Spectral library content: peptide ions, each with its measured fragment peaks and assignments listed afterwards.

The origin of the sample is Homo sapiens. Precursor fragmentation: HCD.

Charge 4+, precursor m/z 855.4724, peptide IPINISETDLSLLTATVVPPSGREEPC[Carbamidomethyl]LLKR
101.071, 76
102.055, 78 <imm E>
104.053, 53
110.072, 128
115.087, 45
116.071, 47
120.081, 315
129.102, 311
130.087, 66
131.118, 45
133.043, 62 <imm C(cam)>
136.076, 267
143.118, 58
145.097, 49 <internal TA-CO>
147.113, 102
155.082, 68 <internal TA-H2O>
155.118, 51
169.134, 46 <internal VP-CO>
173.092, 67 <internal TA>
173.128, 159 <internal IS-CO>
175.119, 546 <y1>
183.113, 79 <internal IS-H2O>
183.149, 123 <a2>
185.092, 58 <internal PS>
197.128, 103 <internal VP>
199.108, 45
199.181, 58
200.139, 62 <y3-NH3^2+>
201.123, 197 <internal IS>
211.144, 111 <b2>
213.086, 96
215.139, 100 <internal LT>
226.118, 76
228.134, 51 <internal IN>
240.134, 48
242.150, 61
243.134, 46
254.150, 55
256.129, 120
298.138, 64
310.213, 75
312.156, 47
317.217, 59
325.187, 149 <internal PIN>
355.197, 72
369.213, 50
438.272, 174 <b4>
513.607, 46 <y13^3+>
513.942, 54 <y13^3+ iso1>
523.361, 51 <a5>
551.359, 101 <b5>
583.308, 163
592.312, 101 <y9-NH3^2+>
639.851, 115
721.387, 60 <y12^2+>
739.888, 46
740.397, 47
746.914, 53
747.411, 54
756.434, 67
761.397, 277 <y13-NH3^2+>
767.431, 75 <b7>
769.425, 46
769.908, 1000 <y13^2+>
786.465, 148 <y6>
787.480, 83
788.448, 85
793.392, 46
799.433, 55
810.933, 68 <y14-NH3^2+>
819.442, 534 <y14^2+>
824.457, 64
868.483, 66 <b8>
868.978, 301 <y15^2+>
898.492, 47 <y7-NH3>
915.498, 46 <y7>
919.501, 485 <y16^2+>
946.516, 94 <y17-NH3^2+>
955.020, 270 <y17^2+>
965.491, 49 <b9-H2O>
973.541, 89
983.505, 347 <b9>
996.540, 91 <y18-H2O^2+>
997.043, 132 <y18-NH3^2+>
1005.544, 388 <y18^2+>
1007.536, 55
1044.553, 70 <y8>
1052.535, 76
1053.073, 67 <y19-H2O^2+>
1053.563, 112 <y19-NH3^2+>
1054.552, 46
1062.091, 98 <y19^2+>
1082.548, 66
1096.588, 93 <b10>
1165.609, 421 <b11-H2O>
1183.611, 90 <b11>
1278.671, 48
1296.701, 62 <b12>
1521.780, 52 <y13-NH3>
1522.780, 60 <y13-NH3 iso1>
How sure: 98%